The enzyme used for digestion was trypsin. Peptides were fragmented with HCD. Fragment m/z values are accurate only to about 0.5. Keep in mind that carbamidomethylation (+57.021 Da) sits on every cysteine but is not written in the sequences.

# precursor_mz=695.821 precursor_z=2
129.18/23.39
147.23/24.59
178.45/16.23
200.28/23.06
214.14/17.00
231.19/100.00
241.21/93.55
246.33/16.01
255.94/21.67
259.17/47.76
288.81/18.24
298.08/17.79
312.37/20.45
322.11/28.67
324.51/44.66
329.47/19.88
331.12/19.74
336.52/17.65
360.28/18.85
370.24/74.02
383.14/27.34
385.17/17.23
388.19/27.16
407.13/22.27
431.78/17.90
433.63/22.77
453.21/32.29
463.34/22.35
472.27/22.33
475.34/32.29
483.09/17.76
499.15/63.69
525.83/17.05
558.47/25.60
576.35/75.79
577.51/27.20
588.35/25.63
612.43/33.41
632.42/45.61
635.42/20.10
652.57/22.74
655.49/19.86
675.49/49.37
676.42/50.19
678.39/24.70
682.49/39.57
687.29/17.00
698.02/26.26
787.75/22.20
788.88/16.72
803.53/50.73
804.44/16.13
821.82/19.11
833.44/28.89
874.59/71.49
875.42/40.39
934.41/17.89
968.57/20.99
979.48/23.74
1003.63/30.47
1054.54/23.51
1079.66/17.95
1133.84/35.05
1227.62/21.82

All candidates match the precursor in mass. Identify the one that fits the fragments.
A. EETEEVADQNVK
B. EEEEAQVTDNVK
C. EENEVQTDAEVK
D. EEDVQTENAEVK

B fits best. Matching b and y ions: 4 for A, 12 for B, 3 for C and 3 for D.

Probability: 0.99
Annotated peaks: 147.23 = y1; 246.33 = y2; 360.28 = y3; 475.34 = y4; 576.35 = y5; 675.49 = y6; 803.53 = y7; 874.59 = y8; 1003.63 = y9; 259.17 = b2; 388.19 = b3; 588.35 = b5; 129.18 = y1-H2O; 241.21 = b2-H2O; 370.24 = b3-H2O; 1227.62 = b11-NH3; 231.19 = a2; 577.51 = y5 isotope; 804.44 = y7 isotope; 875.42 = y8 isotope